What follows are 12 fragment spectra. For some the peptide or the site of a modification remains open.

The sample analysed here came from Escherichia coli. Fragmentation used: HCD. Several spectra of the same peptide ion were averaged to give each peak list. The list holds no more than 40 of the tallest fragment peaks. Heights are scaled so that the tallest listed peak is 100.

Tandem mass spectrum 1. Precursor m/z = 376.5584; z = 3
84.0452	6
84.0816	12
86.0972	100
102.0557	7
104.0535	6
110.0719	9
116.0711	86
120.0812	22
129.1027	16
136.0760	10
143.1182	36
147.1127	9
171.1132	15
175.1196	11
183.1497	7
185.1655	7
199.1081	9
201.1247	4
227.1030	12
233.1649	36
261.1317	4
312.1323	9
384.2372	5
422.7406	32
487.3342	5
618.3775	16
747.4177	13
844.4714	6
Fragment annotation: 147.1127 = y1 +K | 487.3342 = y4 +IAR | 618.3775 = y5 +M | 747.4177 = y6 +E | 844.4714 = y7 +P | 422.7406 = y7++ | 171.1132 = b2 +AV | 129.1027 = y1-H2O | 143.1182 = a2 | 199.1081 = internal PE-CO | 227.1030 = internal PE | 84.0452 = Imm-E-H2O | 84.0816 = Imm-K-NH3 | 86.0972 = Imm-L/I | 102.0557 = Imm-E | 104.0535 = Imm-M
Candidate sequences:
#1 AVLPEMIARK (99%)
PTMs: none; Molecular formula: C50H90N14O13S; Organism: Escherichia coli

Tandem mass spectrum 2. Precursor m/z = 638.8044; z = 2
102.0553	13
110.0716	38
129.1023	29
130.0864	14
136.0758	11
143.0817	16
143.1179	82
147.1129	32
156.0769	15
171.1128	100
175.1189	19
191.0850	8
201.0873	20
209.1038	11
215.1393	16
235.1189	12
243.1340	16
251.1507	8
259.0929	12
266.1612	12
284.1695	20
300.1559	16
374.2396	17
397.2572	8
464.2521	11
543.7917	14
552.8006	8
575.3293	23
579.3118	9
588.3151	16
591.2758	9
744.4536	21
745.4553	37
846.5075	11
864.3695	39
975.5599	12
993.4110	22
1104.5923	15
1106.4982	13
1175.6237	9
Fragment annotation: 175.1189 = y1 +R | 591.2758 = y5 | 864.3695 = y8 +GTD | 993.4110 = y9 +E | 1106.4982 = y10 +L | 171.1128 = b2 +AV | 143.1179 = a2 | 300.1559 = internal LEG | 102.0553 = Imm-E
Candidate sequences:
#1 AVLEGTDEESAR (90%)
PTMs: none; Molecular formula: C51H85N15O23; Organism: Escherichia coli

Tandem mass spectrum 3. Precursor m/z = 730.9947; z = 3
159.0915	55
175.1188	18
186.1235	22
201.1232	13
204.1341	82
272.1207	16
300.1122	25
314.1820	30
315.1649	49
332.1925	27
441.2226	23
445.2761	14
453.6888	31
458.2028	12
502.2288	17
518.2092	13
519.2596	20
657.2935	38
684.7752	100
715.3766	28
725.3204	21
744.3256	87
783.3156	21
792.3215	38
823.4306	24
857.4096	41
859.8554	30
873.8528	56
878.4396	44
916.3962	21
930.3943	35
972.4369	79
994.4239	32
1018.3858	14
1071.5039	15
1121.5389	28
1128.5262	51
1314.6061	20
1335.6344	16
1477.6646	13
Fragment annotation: 204.1341 = y2 +GK | 332.1925 = y3 +Q | 445.2761 = y4 +L | 823.4306 = y8 | 300.1122 = b2 +C[Pyro-carbamidomethyl]R | 453.6888 = b7++ | 518.2092 = b8++ +E | 684.7752 = b11++ +FAD | 792.3215 = b14++ +GAS | 873.8528 = b15++ +Y | 930.3943 = b16++ +L | 994.4239 = b17++ +Q | 186.1235 = y2-H2O | 314.1820 = y3-H2O | 315.1649 = y3-NH3 | 1018.3858 = b8-NH3 | 783.3156 = b14-H2O++ | 272.1207 = a2 | 725.3204 = parent-NH3+++ | 458.2028 = internal GRDE
Candidate sequences:
#1 C[Pyro-carbamidomethyl]RFMGRDEFADGASYLQGK (90%)
PTMs: cyclised carbamidomethylation on C1; Organism: Escherichia coli

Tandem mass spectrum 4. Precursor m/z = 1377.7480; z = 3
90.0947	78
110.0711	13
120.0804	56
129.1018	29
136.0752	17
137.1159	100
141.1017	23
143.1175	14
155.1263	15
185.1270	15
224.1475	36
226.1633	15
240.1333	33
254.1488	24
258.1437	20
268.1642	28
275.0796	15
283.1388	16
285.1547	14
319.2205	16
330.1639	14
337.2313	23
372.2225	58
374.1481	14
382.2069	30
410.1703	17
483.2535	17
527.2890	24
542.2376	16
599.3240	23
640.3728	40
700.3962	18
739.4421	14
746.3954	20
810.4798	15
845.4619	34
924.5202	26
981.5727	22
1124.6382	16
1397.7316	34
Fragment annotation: 372.2225 = y4 | 700.3962 = y7 +SLQ | 258.1437 = b3 +ASV | 129.1018 = y1-H2O | 483.2535 = y5-NH3 | 739.4421 = y15-H2O++ | 240.1333 = b3-H2O
Candidate sequences:
#1 ASVIDTATNAAPGTILEANKQGIQVATGDGILNLLSLQPAGK (60%)

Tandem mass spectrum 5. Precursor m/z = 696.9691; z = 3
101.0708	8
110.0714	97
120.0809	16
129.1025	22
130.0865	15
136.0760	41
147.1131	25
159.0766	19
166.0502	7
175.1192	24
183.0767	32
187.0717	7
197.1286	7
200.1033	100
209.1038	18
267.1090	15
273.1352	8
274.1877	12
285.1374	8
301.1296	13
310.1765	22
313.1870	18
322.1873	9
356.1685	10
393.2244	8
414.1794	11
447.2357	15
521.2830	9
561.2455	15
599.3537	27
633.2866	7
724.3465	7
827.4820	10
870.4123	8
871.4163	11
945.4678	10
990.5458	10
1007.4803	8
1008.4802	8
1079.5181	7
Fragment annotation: 175.1192 = y1 +R | 322.1873 = y2 +F | 393.2244 = y3 +A | 187.0717 = b2 +DA | 159.0766 = a2 | 110.0714 = Imm-H | 120.0809 = Imm-F
Candidate sequences:
#1 DAEGM[Oxidation]EHHVSEETLDAFR (60%)

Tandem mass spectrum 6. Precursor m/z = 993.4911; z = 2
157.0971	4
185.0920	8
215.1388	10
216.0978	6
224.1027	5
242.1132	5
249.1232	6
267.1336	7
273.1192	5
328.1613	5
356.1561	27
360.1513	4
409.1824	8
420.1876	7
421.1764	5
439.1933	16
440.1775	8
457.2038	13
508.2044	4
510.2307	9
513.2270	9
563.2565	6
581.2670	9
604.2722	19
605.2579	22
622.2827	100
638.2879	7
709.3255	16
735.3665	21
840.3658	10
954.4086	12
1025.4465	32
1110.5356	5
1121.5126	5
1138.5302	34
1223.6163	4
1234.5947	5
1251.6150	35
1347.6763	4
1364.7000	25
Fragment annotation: 267.1336 = y2 +TF | 622.2827 = y6 | 735.3665 = y7 +L | 409.1824 = b4 | 510.2307 = b5 +T | 581.2670 = b6 +A | 638.2879 = b7 +G | 709.3255 = b8 +A | 840.3658 = b9 +M | 954.4086 = b10 +N | 1025.4465 = b11 +A | 513.2270 = b11++ | 1138.5302 = b12 +L | 1251.6150 = b13 +L | 1364.7000 = b14 +L | 249.1232 = y2-H2O | 420.1876 = y4-H2O | 508.2044 = y5-NH3 | 604.2722 = y6-H2O | 605.2579 = y6-NH3 | 563.2565 = b6-H2O | 1121.5126 = b12-NH3 | 1234.5947 = b13-NH3 | 1347.6763 = b14-NH3 | 1110.5356 = a12 | 1223.6163 = a13 | 157.0971 = internal GV | 185.0920 = internal PS | 216.0978 = internal NT | 224.1027 = internal PSG-H2O | 242.1132 = internal PSG | 273.1192 = internal GNT | 356.1561 = internal PSGN | 360.1513 = internal SGNT | 457.2038 = internal PSGNT
Candidate sequences:
#1 DGVHTAGAMNALLLPSGNTF (99%)
PTMs: none; Molecular formula: C86H136N24O28S; Organism: Escherichia coli

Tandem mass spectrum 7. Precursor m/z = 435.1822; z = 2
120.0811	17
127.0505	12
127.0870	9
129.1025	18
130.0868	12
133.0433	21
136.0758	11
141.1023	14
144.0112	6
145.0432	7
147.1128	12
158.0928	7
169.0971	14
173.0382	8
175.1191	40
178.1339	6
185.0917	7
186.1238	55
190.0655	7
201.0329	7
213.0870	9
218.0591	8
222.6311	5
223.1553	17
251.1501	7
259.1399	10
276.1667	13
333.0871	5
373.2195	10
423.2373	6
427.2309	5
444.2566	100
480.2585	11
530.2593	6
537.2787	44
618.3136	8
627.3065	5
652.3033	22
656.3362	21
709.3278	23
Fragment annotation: 175.1191 = y1 +R | 276.1667 = y2 +T | 423.2373 = y3 +F | 480.2585 = y4 +G | 537.2787 = y5 +G | 652.3033 = y6 +D | 709.3278 = y7 +G | 218.0591 = b2 +C[Carbamidomethyl]G | 333.0871 = b3 +D | 158.0928 = y1-NH3 | 259.1399 = y2-NH3 | 133.0433 = a1 | 190.0655 = a2 | 120.0811 = Imm-F
Candidate sequences:
#1 C[Carbamidomethyl]GDGGFTR (99%)
PTMs: carbamidomethylation on C1; Molecular formula: C34H52N12O13S; Organism: Escherichia coli

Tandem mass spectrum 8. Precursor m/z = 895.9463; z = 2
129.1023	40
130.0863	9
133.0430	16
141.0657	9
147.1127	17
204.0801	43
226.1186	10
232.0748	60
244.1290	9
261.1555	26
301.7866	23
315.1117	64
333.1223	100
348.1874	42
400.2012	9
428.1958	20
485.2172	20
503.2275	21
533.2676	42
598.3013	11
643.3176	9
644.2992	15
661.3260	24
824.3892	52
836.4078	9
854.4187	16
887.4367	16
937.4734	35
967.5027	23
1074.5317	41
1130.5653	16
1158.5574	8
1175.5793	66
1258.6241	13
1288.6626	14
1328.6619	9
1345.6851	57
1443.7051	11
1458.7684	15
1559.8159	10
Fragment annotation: 147.1127 = y1 +K | 261.1555 = y2 +N | 348.1874 = y3 +S | 533.2676 = y5 +GQ | 661.3260 = y6 +Q | 824.3892 = y7 +Y | 937.4734 = y8 +L | 1074.5317 = y9 +H | 1175.5793 = y10 +T | 1288.6626 = y11 +I | 1345.6851 = y12 +G | 1458.7684 = y13 +L | 1559.8159 = y14 +T | 232.0748 = b2 +C[Carbamidomethyl]A | 333.1223 = b3 +T | 503.2275 = b5 +LG | 854.4187 = b8 +ITH | 967.5027 = b9 +L | 1130.5653 = b10 +Y | 1258.6241 = b11 +Q | 1443.7051 = b13 +GQ | 129.1023 = y1-H2O | 130.0863 = y1-NH3 | 244.1290 = y2-NH3 | 643.3176 = y6-H2O | 644.2992 = y6-NH3 | 1158.5574 = y10-NH3 | 1328.6619 = y12-NH3 | 315.1117 = b3-H2O | 428.1958 = b4-H2O | 485.2172 = b5-H2O | 598.3013 = b6-H2O | 836.4078 = b8-H2O | 133.0430 = a1 | 204.0801 = a2 | 887.4367 = parent-NH3++
Candidate sequences:
#1 C[Carbamidomethyl]ATLGITHLYQGQSNK (99%)
PTMs: carbamidomethylation on C1; Molecular formula: C76H123N23O25S; Organism: Escherichia coli

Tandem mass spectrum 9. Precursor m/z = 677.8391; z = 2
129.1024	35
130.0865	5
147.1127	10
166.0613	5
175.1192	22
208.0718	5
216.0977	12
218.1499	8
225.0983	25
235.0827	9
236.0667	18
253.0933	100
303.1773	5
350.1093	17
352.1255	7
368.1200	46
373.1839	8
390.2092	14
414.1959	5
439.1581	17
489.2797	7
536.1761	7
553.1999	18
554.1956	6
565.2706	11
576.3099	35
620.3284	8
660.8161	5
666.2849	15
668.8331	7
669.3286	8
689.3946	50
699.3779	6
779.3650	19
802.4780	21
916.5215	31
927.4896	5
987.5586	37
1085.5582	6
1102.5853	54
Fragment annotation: 175.1192 = y1 +R | 303.1773 = y2 +Q | 390.2092 = y3 +S | 489.2797 = y4 +V | 576.3099 = y5 +S | 689.3946 = y6 +I | 802.4780 = y7 +I | 916.5215 = y8 +N | 987.5586 = y9 +A | 1102.5853 = y10 +D | 620.3284 = y11++ +H | 253.0933 = b2 +DH | 368.1200 = b3 +D | 439.1581 = b4 +A | 553.1999 = b5 +N | 666.2849 = b6 +I | 779.3650 = b7 +I | 373.1839 = y3-NH3 | 1085.5582 = y10-NH3 | 235.0827 = b2-H2O | 350.1093 = b3-H2O | 536.1761 = b5-NH3 | 225.0983 = a2 | 668.8331 = parent-H2O++ | 669.3286 = parent-NH3++ | 216.0977 = internal SQ | 414.1959 = internal DANI | 554.1956 = b5 13C
Candidate sequences:
#1 DHDANIISVSQR (99%)
PTMs: none; Molecular formula: C55H91N19O21; Organism: Escherichia coli

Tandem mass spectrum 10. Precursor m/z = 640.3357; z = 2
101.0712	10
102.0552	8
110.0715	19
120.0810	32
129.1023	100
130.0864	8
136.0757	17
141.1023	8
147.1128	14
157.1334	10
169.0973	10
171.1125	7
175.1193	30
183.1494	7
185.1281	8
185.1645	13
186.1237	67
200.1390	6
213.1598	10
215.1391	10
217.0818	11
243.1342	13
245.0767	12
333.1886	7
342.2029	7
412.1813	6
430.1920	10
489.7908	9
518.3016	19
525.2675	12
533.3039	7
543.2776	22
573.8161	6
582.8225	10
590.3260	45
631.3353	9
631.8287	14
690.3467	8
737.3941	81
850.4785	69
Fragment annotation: 175.1193 = y1 +R | 333.1886 = y3 +GT | 533.3039 = y5 +SI | 590.3260 = y6 +G | 737.3941 = y7 +F | 850.4785 = y8 +L | 489.7908 = y9++ +K | 518.3016 = y10++ +G | 582.8225 = y11++ +E | 245.0767 = b2 +DE | 430.1920 = b4 +GK | 543.2776 = b5 +L | 690.3467 = b6 +F | 573.8161 = y11-H2O++ | 412.1813 = b4-H2O | 525.2675 = b5-H2O | 217.0818 = a2 | 631.3353 = parent-H2O++ | 631.8287 = parent-NH3++ | 171.1125 = internal IG | 186.1237 = internal GK | 102.0552 = Imm-E | 120.0810 = Imm-F
Candidate sequences:
#1 DEGKLFGSIGTR (99%)
PTMs: none; Molecular formula: C55H90N16O19; Organism: Escherichia coli

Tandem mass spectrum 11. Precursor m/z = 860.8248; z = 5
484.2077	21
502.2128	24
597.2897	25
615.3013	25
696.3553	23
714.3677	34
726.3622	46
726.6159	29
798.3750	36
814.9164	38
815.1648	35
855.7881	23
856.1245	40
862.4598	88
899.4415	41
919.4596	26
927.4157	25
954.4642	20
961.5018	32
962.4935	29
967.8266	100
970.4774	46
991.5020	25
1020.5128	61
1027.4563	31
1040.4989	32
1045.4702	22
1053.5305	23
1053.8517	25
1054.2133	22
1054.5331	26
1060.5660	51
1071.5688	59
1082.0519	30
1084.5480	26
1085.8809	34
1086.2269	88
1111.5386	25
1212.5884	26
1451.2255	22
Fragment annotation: 1085.8809 = y32+++ | 502.2128 = b5 | 615.3013 = b6 +L | 1045.4702 = b10 | 899.4415 = y8-NH3 | 991.5020 = y20-NH3++ | 484.2077 = b5-H2O | 597.2897 = b6-H2O | 1027.4563 = b10-H2O | 1086.2269 = y32+++ 13C
Candidate sequences:
#1 DIDSALSLTEVDDGNSTIKLVDAQGAEVLGDAGNLQLQDKN[Deamidated]G (40%)
#2 DIDSALSLTEVDDGN[Deamidated]STIKLVDAQGAEVLGDAGNLQLQDKNG (10%)
#3 DIDSALSLTEVDDGNSTIKLVDAQGAEVLGDAGN[Deamidated]LQLQDKNG (5%)

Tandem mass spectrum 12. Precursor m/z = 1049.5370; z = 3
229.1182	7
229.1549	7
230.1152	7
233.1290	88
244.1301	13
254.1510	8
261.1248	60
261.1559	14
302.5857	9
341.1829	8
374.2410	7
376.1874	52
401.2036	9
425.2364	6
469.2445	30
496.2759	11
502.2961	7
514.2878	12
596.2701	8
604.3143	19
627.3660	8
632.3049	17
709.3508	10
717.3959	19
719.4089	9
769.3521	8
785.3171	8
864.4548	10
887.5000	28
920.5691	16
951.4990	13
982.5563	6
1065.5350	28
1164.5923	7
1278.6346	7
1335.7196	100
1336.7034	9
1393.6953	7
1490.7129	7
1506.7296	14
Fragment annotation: 261.1559 = y2 +NK | 374.2410 = y3 +L | 502.2961 = y4 +Q | 717.3959 = y6 +SQ | 864.4548 = y7 +F | 951.4990 = y8 +S | 1065.5350 = y9 +N | 1164.5923 = y10 +V | 1278.6346 = y11 +N | 1393.6953 = y12 +N[Deamidated] | 401.2036 = b4 | 514.2878 = b5 +L | 627.3660 = b6 +I | 982.5563 = b9 +NQL | 244.1301 = y2-NH3 | 1490.7129 = y13-NH3 | 254.1510 = b3-H2O | 496.2759 = b5-H2O | 230.1152 = internal AAS
Candidate sequences:
#1 ASIELINQLVDTAASINN[Deamidated]NVNSFSQQLNK (50%)
#2 ASIELIN[Deamidated]QLVDTAASINNNVNSFSQQLNK (20%)
#3 ASIELINQLVDTAASIN[Deamidated]NNVNSFSQQLNK (15%)
#4 ASIELINQLVDTAASINNN[Deamidated]VNSFSQQLNK (10%)